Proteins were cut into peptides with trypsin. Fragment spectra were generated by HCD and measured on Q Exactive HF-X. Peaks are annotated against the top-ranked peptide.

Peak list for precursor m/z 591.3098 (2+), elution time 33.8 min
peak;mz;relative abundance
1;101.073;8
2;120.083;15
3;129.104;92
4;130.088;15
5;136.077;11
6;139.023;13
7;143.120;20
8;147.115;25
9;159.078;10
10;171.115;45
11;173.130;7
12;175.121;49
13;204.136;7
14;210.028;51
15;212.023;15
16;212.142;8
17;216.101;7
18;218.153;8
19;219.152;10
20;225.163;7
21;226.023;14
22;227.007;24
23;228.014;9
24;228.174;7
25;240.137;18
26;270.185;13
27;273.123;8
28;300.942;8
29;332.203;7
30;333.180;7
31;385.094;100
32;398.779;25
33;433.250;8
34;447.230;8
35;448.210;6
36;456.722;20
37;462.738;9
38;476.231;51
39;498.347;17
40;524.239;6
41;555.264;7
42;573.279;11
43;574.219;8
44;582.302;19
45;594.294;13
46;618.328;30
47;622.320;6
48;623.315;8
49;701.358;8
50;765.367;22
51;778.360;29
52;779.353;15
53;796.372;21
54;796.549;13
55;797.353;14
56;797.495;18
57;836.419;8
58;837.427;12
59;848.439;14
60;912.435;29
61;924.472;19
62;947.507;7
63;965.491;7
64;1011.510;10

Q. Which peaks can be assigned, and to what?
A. 147.115 (y1+); 204.136 (y2+); 433.250 (y5+); 618.328 (y7+); 765.367 (y8+); 912.435 (y9+); 456.722 (y9++); 1011.510 (y10+); 171.115 (b2+); 270.185 (b3+); 129.104 (y1-H2O+); 130.088 (y1-NH3+); 848.439 (y9-CH4SO+); 448.210 (y9-NH3++); 947.507 (y10-CH4SO+); 143.120 (a2+); 582.302 (parent-H2O++); 101.073 (imm. Q); 120.083 (imm. F)

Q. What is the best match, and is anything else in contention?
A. VAVFM(ox)GQTGAGK
ID confidence: confident

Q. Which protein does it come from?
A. Small ribosomal subunit biogenesis GTPase RsgA (rsgA, A0AB35FYI9, Leuconostoc gelidum), residues 162 to 173; number of other genes with the same peptide: 1.

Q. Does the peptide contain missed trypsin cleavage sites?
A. No site was missed.

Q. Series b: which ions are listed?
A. b2 and b3.